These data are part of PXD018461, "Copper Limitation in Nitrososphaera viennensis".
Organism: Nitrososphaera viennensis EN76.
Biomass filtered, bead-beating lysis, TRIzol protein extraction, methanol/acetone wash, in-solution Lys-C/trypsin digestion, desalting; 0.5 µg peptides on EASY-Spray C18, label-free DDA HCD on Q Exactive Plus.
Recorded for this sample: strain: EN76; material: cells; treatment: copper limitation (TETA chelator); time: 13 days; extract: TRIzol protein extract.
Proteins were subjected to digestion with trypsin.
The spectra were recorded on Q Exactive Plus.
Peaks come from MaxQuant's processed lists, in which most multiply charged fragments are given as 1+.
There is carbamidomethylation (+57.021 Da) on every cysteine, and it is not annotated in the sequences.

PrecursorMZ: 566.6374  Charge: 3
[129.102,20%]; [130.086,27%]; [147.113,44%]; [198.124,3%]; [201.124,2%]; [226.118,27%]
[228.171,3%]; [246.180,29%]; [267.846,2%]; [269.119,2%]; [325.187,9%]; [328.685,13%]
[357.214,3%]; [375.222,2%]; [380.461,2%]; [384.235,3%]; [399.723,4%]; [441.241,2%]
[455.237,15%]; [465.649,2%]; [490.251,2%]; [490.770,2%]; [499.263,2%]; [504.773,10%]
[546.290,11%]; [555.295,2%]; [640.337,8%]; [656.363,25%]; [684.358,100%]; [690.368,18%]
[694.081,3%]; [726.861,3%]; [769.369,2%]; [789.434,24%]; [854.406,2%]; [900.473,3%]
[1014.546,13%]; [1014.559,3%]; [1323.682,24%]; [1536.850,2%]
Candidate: GGIRYHPQVTVDEVK, near certain
Monoisotopic mass: 1696.8897 Da
Error: +0.4 ppm
Share of listed intensity explained: 90%
Taxon: Nitrososphaera viennensis
Residues whose order the peaks leave open: G1-R4, Y5-H6, P7-Q8
Peak identities: 129.10 [y1-H2O], 130.09 [y1-NH3], 147.11 [y1], 198.12 [int. PQ-CO], 201.12 [int. VT], 226.12 [int. PQ], 228.17 [y2-H2O], 246.18 [y2], 325.19 [int. PQV], 357.21 [y3-H2O], 375.22 [y3], 384.24 [b4], 455.24 [b8++], 490.25 [y4], 499.26 [y9-NH3++], 504.77 [b9++], 546.29 [b10-H2O++], 555.30 [b10++], 656.36 [a6], 684.36 [b6], 690.37 [y6], 726.86 [b13++], 789.43 [y7], 900.47 [y8-NH3], 1014.55 [y9], 1323.68 [b12]